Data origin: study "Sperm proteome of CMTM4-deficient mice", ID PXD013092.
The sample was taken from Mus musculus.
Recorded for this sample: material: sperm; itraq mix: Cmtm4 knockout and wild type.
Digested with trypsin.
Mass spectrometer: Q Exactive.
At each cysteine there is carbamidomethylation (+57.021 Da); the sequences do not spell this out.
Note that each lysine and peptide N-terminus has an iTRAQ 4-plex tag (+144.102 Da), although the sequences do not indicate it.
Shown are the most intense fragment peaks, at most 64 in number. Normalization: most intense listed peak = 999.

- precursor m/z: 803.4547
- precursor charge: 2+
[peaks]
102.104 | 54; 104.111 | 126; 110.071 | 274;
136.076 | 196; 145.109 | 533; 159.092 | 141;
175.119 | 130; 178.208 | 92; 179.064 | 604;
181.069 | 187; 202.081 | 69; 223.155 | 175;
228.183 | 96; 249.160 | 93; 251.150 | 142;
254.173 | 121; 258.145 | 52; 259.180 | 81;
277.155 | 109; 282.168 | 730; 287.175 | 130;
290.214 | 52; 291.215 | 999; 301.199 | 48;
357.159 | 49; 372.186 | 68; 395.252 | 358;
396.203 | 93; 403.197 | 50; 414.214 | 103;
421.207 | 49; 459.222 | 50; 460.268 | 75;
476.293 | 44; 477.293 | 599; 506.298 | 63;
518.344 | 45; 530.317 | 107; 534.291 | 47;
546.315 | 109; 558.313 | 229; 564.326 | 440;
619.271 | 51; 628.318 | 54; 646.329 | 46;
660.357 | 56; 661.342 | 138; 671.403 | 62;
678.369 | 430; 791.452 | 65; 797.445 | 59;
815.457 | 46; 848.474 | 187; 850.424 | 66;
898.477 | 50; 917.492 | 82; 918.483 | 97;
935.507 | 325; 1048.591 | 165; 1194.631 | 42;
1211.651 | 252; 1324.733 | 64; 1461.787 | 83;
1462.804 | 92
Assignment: HIYLSGINSWK 0.99
PTMs: only the fixed ones
Matched intensity: 72%
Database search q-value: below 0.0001
Source protein: Carnitine O-palmitoyltransferase 1, muscle isoform (Cpt1b, Q924X2)
Taxon: Mus musculus
Peaks accounted for: [(110.071, "immonium H"), (136.076, "immonium Y"), (145.109, "intact tag"), (159.092, "immonium W"), (202.081, "internal NS"), (249.160, "internal IY-CO"), (254.173, "a1"), (258.145, "internal LSG"), (277.155, "internal IY"), (282.168, "b1"), (291.215, "y1"), (372.186, "internal SGIN"), (395.252, "b2"), (421.207, "internal YLSG"), (460.268, "y2-NH3"), (477.293, "y2"), (530.317, "a3"), (546.315, "y3-H2O"), (558.313, "b3"), (564.326, "y3"), (660.357, "y4-H2O"), (661.342, "y4-NH3"), (671.403, "b4"), (678.369, "y4"), (791.452, "y5"), (797.445, "b6-H2O"), (815.457, "b6"), (848.474, "y6"), (917.492, "y7-H2O"), (918.483, "y7-NH3"), (935.507, "y7"), (1048.591, "y8"), (1194.631, "y9-NH3"), (1211.651, "y9"), (1324.733, "y10")]